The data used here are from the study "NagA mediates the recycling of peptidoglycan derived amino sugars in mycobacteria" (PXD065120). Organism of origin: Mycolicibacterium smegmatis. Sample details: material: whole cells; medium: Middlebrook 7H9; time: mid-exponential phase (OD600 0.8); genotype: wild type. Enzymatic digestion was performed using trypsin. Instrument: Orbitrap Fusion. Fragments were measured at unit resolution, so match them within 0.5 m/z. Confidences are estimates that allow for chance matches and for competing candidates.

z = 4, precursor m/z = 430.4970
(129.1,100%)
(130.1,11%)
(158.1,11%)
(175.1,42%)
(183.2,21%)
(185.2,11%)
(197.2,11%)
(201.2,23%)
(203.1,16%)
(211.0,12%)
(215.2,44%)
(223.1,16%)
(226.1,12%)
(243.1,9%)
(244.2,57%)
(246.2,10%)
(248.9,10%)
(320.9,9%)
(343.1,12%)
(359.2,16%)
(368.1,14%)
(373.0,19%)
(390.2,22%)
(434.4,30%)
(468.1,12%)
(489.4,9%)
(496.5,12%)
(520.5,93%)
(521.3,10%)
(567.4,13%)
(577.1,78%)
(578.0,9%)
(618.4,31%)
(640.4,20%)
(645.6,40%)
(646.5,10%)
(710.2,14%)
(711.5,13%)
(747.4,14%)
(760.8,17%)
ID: AKTEHLGDRAPIALAR
Confidence in the match: very strong, 99%
Close rivals: n/a
Modifications: none; Chemical formula: C74H127N25O22; Calculated monoisotopic mass: 1717.9588 Da; Precursor error: +0.1 ppm; Intensity explained: 46%; Bonds covered: 10 of 15; Protein: Phenylalanine--tRNA ligase alpha subunit (pheS, I7FN65); Position in protein: 45-60; Taxon: Mycolicibacterium smegmatis; Order not fixed by the main ion series: A1-K2, E4-H5, G7-D8, P11-A13
Ions assigned: 158.1 y1-NH3, 175.1 y1, 183.2 b2-NH3, 246.2 y2, 320.9 y6²⁺, 359.2 y3, 434.4 y8²⁺, 520.5 y10²⁺, 567.4 b5, 577.1 y11²⁺, 640.4 y6, 645.6 y12²⁺ or b12²⁺, 710.2 y13²⁺, 711.5 y7, 760.8 y14²⁺